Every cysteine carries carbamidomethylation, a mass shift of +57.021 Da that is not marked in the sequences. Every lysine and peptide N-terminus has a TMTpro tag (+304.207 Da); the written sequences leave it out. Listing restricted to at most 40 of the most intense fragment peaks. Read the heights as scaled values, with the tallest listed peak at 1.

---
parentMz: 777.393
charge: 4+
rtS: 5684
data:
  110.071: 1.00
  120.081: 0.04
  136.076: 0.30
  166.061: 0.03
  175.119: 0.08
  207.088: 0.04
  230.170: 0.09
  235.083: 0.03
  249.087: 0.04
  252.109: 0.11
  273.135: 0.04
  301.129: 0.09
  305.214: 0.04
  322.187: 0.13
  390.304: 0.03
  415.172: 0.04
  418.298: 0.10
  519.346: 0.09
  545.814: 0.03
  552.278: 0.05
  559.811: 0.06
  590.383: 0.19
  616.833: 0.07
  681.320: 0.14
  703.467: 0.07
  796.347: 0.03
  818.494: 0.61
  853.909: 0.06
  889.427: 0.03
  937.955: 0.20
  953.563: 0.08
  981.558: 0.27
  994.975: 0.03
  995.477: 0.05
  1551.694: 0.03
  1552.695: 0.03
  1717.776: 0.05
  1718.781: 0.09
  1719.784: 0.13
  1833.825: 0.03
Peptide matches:
#1 LTALDYHNPAGFNCKDETEFR: almost certain
PTMs: only the fixed ones
Explained intensity: 87%
Backbone bonds with an ion: 15 of 20
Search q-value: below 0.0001
Organism: Homo sapiens
Measured neutral mass: 3105.543 Da
Matched peaks:
110.07  imm H
818.49  b5
136.08  imm Y
981.56  b6
937.96  y13^2
590.38  b3
681.32  y5
322.19  y2
252.11  int. HN
418.30  b1
301.13  int. YH
519.35  b2
953.56  a6
175.12  y1
616.83  b8^2
703.47  b4
853.91  y11^2
559.81  b7^2
552.28  y4
995.48  y14^2+i
305.21  whole tag
415.17  int. YHN
120.08  imm F
273.14  int. YH-28
994.98  y14^2
796.35  y6
889.43  y12^2
390.30  a1

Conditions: The sample was obtained from Homo sapiens. Protein digestion was performed with trypsin. Acquired on Orbitrap Exploris 480 with HCD.